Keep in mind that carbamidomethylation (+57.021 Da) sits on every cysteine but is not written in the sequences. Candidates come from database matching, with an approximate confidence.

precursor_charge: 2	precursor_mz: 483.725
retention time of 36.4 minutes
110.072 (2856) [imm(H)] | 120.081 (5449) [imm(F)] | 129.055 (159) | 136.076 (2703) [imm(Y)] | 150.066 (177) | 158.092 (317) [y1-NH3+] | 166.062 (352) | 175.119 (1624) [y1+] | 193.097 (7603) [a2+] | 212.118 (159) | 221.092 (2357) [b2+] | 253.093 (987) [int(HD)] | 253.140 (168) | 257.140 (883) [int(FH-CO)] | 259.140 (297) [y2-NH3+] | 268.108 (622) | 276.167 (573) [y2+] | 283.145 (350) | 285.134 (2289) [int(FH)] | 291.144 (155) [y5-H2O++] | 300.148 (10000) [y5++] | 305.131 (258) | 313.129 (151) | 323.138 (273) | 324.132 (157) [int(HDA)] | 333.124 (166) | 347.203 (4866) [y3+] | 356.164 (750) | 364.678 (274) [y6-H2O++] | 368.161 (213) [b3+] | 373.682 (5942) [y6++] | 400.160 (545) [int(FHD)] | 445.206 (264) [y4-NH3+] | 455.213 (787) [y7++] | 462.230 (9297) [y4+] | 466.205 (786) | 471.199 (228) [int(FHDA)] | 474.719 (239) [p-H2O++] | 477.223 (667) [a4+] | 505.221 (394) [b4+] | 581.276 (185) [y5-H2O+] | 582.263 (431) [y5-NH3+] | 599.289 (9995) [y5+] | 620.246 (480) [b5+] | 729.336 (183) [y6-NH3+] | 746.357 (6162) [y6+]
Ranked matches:
  GYFHDATR (99%)
Chemical formula: C43H59N13O13
Calculated monoisotopic mass: 965.4355 Da
Matched intensity: 95%
Bonds covered: 7 of 7
Observed mass: 965.435 Da

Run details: Species sampled: Homo sapiens. Fragmentation used: HCD.